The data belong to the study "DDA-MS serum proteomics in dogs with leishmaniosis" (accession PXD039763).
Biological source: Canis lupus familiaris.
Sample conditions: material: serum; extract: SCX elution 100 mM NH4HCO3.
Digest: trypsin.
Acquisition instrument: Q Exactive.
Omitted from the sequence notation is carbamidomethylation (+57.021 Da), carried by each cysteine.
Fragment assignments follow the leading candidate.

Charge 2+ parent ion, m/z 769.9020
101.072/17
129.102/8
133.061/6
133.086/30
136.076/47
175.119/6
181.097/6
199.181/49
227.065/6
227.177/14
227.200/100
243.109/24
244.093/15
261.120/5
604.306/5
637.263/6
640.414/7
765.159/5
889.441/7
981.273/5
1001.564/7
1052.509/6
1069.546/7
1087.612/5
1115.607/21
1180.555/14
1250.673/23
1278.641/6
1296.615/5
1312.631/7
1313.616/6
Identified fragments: {"133.061": "y1 +N", "261.120": "y2 +Q", "1312.631": "y11", "227.177": "b2 +II", "640.414": "b6", "1001.564": "b9 +PTY", "1115.607": "b10 +N", "243.109": "y2-18", "244.093": "y2-17", "604.306": "y10-18^2", "199.181": "a2", "101.072": "imm. Q", "136.076": "imm. Y"}
First choice: IISGLRPTYNYQN
Conf.: secure, 99%
Not ruled out: none
Chemical formula: C69H107N19O21
Error: +0.4 ppm
Share of listed intensity explained: 47%
Cleavages seen: 6 of 12
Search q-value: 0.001
Specificity: one end was not made by the enzyme